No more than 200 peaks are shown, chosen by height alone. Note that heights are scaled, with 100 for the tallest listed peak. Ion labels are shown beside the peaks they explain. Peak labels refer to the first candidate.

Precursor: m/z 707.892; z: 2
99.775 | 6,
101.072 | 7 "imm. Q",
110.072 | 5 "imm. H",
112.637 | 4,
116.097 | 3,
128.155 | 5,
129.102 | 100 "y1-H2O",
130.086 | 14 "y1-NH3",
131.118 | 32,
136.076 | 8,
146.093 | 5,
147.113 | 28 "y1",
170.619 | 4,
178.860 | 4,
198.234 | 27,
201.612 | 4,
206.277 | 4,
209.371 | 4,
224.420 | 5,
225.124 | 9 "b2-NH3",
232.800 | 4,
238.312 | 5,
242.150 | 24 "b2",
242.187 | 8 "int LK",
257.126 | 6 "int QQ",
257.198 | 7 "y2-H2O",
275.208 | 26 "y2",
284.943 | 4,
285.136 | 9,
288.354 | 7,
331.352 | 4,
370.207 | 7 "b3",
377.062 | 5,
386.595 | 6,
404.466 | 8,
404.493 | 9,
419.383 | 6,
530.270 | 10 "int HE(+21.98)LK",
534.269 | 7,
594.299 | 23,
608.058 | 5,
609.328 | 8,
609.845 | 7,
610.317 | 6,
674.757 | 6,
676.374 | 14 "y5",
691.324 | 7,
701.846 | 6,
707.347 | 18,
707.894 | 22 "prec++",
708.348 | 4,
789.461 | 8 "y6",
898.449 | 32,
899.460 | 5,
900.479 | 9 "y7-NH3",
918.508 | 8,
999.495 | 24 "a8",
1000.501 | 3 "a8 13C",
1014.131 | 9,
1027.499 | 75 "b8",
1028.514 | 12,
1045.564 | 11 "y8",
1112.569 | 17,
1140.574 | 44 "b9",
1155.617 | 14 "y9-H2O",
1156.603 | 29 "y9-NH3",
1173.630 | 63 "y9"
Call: LQQQQLHELKK with a sodium ion in place of a proton (+21.982 Da) (unlocalised), probability 0.90
Taxon: Schistosoma mansoni
Neutral mass: 1413.769 Da

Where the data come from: The sample is from Schistosoma mansoni. The sample: material: esophageal fragment; time: adult, 45 days after mouse infection. The proteins were cleaved with trypsin.